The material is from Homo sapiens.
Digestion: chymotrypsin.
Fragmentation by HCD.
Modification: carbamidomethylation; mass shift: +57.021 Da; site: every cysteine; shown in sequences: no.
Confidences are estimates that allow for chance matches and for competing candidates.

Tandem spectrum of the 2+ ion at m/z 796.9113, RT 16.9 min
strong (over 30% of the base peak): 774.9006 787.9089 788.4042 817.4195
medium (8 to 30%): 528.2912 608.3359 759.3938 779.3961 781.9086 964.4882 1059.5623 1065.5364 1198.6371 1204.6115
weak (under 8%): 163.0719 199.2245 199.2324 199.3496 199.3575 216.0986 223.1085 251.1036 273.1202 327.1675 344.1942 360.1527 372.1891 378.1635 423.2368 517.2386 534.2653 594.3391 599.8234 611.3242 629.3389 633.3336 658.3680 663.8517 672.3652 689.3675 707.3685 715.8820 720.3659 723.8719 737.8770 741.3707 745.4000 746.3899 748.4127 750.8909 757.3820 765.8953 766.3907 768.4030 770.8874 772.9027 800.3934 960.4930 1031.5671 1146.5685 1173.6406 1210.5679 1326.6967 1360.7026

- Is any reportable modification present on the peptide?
  No, there is none to report.

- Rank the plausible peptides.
  TNGVRTFPSVRQSSG
Confidence in the match: 99%

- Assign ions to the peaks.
  - y2, 163.0719
- y4, 378.1635
- y5, 534.2653
- y6, 633.3336
- y7, 720.3659
- y8, 817.4195
- y9, 964.4882
- y10, 1065.5364
- y11²⁺, 611.3242
- y13²⁺, 689.3675
- y14²⁺, 746.3899
- b2, 216.0986
- b3, 273.1202
- b4, 372.1891
- b5, 528.2912
- b6, 629.3389
- b9, 960.4930
- b10, 1059.5623
- b11²⁺, 608.3359
- b12²⁺, 672.3652
- b13²⁺, 715.8820
- b14²⁺, 759.3938
- y4-H2O, 360.1527
- y5-NH3, 517.2386
- y8-NH3, 800.3934
- y11-NH3, 1204.6115
- y13-NH3, 1360.7026
- y14-NH3²⁺, 737.8770
- b11-NH3, 1198.6371
- b11-NH3²⁺, 599.8234
- b12-NH3, 1326.6967
- b12-NH3²⁺, 663.8517
- b13-NH3²⁺, 707.3685
- b14-NH3²⁺, 750.8909
- a4, 344.1942
- a10, 1031.5671
- precursor-H2O²⁺, 787.9089
- precursor-NH3²⁺, 788.4042

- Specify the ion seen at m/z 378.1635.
  The ion at m/z 378.1635 is y4, corresponding to the last 4 residues (QSSG), charge 1+.

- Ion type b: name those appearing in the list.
  b2, b3, b4, b5, b6, b9, b10, b11, b12, b13 and b14.

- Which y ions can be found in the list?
  y2, y4, y5, y6, y7, y8, y9, y10, y11, y13 and y14.